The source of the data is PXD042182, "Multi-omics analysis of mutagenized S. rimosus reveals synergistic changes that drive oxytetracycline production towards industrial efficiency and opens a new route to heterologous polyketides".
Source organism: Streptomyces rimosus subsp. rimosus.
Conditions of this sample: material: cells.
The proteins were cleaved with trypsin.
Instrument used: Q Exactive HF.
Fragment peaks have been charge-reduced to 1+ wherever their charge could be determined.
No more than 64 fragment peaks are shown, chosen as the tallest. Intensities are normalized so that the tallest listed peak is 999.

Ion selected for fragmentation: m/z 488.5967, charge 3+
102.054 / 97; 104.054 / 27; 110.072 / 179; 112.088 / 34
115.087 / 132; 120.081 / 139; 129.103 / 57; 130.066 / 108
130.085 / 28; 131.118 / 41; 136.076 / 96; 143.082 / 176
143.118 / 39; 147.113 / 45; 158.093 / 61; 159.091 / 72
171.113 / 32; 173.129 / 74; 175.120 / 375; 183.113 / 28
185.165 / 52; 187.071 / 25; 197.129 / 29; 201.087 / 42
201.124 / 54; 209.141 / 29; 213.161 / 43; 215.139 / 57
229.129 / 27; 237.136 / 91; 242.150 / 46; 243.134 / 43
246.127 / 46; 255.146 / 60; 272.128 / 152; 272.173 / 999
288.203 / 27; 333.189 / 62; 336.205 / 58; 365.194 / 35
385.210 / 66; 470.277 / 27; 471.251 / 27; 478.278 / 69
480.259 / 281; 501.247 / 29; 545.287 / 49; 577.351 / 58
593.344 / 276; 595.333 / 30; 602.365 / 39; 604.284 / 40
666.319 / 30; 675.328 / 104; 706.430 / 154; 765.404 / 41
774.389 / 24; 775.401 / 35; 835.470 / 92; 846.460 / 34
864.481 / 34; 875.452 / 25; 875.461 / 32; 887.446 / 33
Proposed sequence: LQVHVWTVNDPR
ID confidence: 0.99
Alternatives: none
Mods: none; Precursor mass error: +0.1 ppm; Share of listed intensity explained: 40%; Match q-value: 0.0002; Taxon: Streptomyces rimosus; Measured neutral mass: 1462.768 Da; Stretches of unproven order: L1-Q2, V3-H4, W6-T7, N9-D10
Assignments: 175.120 [y1] | 272.173 [y2] | 501.247 [y4] | 887.446 [y7] | 242.150 [b2] | 478.278 [b4] | 577.351 [b5] | 864.481 [b7] | 158.093 [y1-NH3] | 255.146 [y2-NH3] | 846.460 [b7-H2O] | 336.205 [VHV internal] | 365.194 [QVH internal] | 110.072 [imm(H)] | 112.088 [imm(R-NH3)] | 159.091 [imm(W)]